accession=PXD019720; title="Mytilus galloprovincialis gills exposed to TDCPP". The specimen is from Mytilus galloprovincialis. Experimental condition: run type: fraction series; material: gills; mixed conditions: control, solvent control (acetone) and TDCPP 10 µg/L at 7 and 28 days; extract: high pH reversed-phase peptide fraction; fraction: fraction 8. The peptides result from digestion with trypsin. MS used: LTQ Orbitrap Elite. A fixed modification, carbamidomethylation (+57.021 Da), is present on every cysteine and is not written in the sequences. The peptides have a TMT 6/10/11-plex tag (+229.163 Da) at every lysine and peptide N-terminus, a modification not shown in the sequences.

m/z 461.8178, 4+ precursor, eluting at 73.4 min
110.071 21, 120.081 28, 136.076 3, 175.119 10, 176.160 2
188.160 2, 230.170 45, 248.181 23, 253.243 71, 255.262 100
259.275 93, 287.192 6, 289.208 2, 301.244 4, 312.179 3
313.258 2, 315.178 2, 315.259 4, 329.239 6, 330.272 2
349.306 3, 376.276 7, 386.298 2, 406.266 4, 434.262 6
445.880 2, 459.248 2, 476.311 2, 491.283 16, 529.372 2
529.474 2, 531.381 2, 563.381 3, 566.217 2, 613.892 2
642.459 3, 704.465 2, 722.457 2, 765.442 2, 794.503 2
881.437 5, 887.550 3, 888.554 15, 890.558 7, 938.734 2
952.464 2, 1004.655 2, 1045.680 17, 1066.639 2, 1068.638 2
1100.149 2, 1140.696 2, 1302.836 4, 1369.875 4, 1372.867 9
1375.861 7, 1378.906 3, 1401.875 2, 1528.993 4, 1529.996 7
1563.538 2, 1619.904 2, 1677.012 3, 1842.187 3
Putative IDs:
1) VKLPSGAKK [high]
Mods: only the fixed ones | Formula: C74[13C]16H158N16[15N]4O19 | Explained intensity: 13% | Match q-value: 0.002 | Protein: Large ribosomal subunit protein uL2 (MGAL_10B002447, A0A8B6C5C7) | Organism: Mytilus galloprovincialis | Order not fixed by the main ion series: K2-L3, P4-K8
Fragment matches:
ion	m/z
cleaved tag	230.17
a1	301.24
b1	329.24
y1	376.28
y6	1045.68